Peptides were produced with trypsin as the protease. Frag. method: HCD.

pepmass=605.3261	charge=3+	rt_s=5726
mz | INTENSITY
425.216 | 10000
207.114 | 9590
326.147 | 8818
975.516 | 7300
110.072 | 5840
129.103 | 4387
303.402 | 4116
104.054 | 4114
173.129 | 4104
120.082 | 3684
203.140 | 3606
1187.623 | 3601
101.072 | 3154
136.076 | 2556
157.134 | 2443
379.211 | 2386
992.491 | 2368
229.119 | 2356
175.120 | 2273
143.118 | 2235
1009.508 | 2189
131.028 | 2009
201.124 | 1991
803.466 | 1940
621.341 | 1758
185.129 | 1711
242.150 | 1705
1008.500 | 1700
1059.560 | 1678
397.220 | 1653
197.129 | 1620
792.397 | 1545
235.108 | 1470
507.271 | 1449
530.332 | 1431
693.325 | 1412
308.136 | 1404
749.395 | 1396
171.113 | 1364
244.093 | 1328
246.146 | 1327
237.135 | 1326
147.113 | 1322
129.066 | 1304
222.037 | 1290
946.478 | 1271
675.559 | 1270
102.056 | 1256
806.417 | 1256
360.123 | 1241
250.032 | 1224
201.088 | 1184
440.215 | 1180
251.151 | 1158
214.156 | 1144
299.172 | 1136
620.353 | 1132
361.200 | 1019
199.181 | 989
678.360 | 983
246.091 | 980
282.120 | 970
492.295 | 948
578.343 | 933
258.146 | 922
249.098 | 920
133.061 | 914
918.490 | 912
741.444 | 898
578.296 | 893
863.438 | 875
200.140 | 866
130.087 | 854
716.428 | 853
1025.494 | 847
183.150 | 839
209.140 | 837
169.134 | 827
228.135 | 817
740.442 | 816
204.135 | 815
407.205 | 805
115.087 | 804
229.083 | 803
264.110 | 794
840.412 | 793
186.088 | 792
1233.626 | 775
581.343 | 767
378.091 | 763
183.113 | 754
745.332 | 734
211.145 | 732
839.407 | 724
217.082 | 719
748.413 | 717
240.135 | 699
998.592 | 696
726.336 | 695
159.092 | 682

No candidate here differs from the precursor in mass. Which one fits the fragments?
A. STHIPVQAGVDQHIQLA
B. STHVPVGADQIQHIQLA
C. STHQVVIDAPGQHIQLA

B, STHVPVGADQIQHIQLA. Number of matched b and y ions: 5 for A, 10 for B and 5 for C.

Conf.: confident
Ions assigned:
101.072 → imm. Q
110.072 → imm. H
185.129 → y2-18
203.140 → y2
228.135 → VGA internal
244.093 → GAD internal
308.136 → b3-18
326.147 → b3
379.211 → IQH internal
397.220 → a4
407.205 → b4-18
425.216 → b4
440.215 → PVGAD internal
492.295 → IQHI internal
507.271 → QIQH internal
581.343 → y5
621.341 → b6
678.360 → b7
749.395 → b8
806.417 → b15^2
992.491 → b10
1233.626 → b12